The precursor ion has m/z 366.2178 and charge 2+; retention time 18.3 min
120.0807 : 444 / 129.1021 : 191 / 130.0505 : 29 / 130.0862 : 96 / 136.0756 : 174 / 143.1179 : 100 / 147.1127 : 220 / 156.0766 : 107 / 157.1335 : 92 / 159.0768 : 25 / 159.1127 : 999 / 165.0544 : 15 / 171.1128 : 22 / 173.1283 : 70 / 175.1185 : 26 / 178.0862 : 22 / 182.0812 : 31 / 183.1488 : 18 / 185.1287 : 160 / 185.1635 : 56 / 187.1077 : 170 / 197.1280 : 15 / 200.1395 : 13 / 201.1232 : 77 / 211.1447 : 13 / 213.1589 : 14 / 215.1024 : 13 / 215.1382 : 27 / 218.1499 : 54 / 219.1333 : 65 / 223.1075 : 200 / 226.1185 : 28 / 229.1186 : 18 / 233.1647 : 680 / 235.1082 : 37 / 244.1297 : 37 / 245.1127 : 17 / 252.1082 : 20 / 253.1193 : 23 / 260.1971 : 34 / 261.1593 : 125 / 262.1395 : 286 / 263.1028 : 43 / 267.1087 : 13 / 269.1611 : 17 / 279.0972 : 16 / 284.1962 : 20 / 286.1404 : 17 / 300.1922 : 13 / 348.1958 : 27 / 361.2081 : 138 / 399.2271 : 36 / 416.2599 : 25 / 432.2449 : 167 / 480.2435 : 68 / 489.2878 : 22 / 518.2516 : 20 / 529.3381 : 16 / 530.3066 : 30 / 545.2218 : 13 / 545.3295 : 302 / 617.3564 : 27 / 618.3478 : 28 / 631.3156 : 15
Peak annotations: {"159.1127": "a2", "545.3295": "y5", "262.1395": "y2", "147.1127": "y1", "129.1021": "y1-H2O", "187.1077": "b2", "432.2449": "y4", "185.1287": "internal-LA", "361.2081": "y3", "143.1179": "internal-AV-CO", "130.0862": "y1-NH3", "157.1335": "internal-LA-CO", "185.1635": "internal-VL-CO", "244.1297": "y2-H2O", "399.2271": "internal-LAVD", "171.1128": "internal-AV", "284.1962": "internal-VLA", "245.1127": "y2-NH3", "286.1404": "internal-AVD", "213.1589": "internal-VL", "300.1922": "b3", "215.1024": "internal-VD"}
Rank 1: SVLAVDK, 98%
Formula: C32H58N8O11; Calculated monoisotopic mass: 730.4225 Da; Precursor error: -2.0 ppm; Share of listed intensity explained: 53%; Measured neutral mass: 730.421 Da; Stretches of unproven order: S1-V2

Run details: Sample origin: Homo sapiens. Enzyme: trypsin. The instrument in this experiment was Orbitrap Exploris 480; ions were fragmented by HCD.